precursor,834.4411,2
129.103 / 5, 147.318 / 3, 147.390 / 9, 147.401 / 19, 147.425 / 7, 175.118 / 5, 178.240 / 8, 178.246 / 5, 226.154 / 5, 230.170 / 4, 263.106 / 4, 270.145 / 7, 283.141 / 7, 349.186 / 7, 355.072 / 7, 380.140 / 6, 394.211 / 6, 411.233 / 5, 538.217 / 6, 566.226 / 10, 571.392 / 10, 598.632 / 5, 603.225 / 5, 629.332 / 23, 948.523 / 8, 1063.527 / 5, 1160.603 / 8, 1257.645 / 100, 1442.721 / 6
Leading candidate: KPGQPPDFDDGLILR (confidence 0.99)
Mods: none
Chemical formula: C75H118N20O23
Calculated monoisotopic mass: 1666.8679 Da
Precursor mass error: -0.1 ppm
Share of listed intensity explained: 61%
Backbone bonds with an ion: 7 of 14
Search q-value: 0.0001
Observed mass: 1666.868 Da
What each peak is: 1257.645 y11, 629.332 y11++, 571.392 y5, 948.523 y8, 1160.603 y10, 283.141 internal PGQ, 394.211 b4-NH3, 1442.721 y13, 1063.527 y9, 411.233 b4, 226.154 b2, 175.118 y1

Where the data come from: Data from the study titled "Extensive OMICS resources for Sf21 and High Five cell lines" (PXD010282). Species listed for the study: Spodoptera frugiperda and Trichoplusia ni. Conditions of this sample: strain: High Five; material: cells; extract: tryptic peptides, high pH reversed-phase prefractionated; method: MaxQuant Andromeda peak list, HCD FTMS. The protease here was trypsin. The peak lists were processed by MaxQuant, which moves fragments of known charge to their 1+ m/z.